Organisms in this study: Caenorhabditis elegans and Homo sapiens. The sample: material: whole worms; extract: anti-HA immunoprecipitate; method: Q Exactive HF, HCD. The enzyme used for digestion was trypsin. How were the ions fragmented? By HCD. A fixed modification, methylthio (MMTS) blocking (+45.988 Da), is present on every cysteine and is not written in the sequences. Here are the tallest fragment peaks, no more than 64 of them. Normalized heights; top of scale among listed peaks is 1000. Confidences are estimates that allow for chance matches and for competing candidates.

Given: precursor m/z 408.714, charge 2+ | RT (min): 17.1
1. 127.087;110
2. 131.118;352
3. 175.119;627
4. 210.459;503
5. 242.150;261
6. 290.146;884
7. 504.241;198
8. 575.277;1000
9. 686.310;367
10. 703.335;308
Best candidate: LQAVDDR (confidence 0.50); else IQAVDDR (confidence 0.50)
Measured neutral mass: 815.413 Da
Assignments (first sequence): 175.12 = y_1; 242.15 = b_2; 290.15 = y_2; 504.24 = y_4; 575.28 = y_5; 686.31 = y_6-NH3; 703.34 = y_6